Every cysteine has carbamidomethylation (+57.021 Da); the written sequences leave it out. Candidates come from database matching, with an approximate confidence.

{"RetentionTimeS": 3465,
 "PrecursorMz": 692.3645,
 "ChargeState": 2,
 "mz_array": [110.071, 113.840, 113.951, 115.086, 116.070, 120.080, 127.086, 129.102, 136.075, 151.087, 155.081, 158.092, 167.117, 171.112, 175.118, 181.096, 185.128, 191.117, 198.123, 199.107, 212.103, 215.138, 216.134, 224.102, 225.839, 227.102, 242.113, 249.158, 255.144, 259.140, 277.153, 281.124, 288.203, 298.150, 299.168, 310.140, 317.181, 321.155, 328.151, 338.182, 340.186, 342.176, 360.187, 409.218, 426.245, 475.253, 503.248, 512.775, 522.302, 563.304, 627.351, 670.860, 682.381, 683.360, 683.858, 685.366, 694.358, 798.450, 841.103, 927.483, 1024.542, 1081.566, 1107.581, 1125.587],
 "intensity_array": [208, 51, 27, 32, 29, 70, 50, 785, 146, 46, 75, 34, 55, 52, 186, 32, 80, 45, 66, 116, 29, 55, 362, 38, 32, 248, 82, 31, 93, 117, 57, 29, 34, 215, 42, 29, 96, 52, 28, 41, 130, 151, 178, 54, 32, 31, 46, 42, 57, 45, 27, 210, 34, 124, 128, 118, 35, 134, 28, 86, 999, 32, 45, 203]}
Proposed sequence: [Carbamyl]-SKTPEIYLAYR
Match probability: 0.70
Other possibilities: SK[Carbamyl]TPEIYLAYR (confidence 0.10)
Positional isomers that this scan does not fully resolve.
Neutral mass: 1382.714 Da
Ions assigned, assuming the first: 136.075 -> imm. Y, 158.092 -> y(1)-NH3, 171.112 -> int TP-CO, 175.118 -> y(1), 181.096 -> int TP-H2O, 185.128 -> int LA, 199.107 -> int TP, 227.102 -> int PE, 242.113 -> b(2)-NH3, 249.158 -> int IY-CO, 259.140 -> b(2), 277.153 -> int IY, 310.140 -> int TPE-H2O, 321.155 -> y(2)-NH3, 328.151 -> int TPE, 338.182 -> y(2), 340.186 -> int PEI, 342.176 -> b(3)-H2O, 360.187 -> b(3), 409.218 -> y(3), 503.248 -> int PEIY, 512.775 -> y(8)(2+), 522.302 -> y(4), 563.304 -> y(9)(2+), 627.351 -> y(10)(2+), 683.360 -> precursor-H2O(2+), 683.858 -> precursor-NH3(2+), 685.366 -> y(5), 798.450 -> y(6), 927.483 -> y(7), 1024.542 -> y(8), 1107.581 -> y(9)-H2O, 1125.587 -> y(9)

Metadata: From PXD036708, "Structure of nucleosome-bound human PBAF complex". Species of origin: Homo sapiens. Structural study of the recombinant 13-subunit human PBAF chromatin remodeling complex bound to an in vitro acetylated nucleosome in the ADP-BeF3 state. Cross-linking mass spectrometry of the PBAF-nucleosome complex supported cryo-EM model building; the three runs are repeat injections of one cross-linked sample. Recorded for this sample: strain: Expi293F; material: purified recombinant PBAF complex bound to acetylated nucleosome; treatment: DSS cross-linking with ADP-BeF3. Proteins were subjected to digestion with trypsin. How were the spectra acquired? On Q Exactive, using HCD.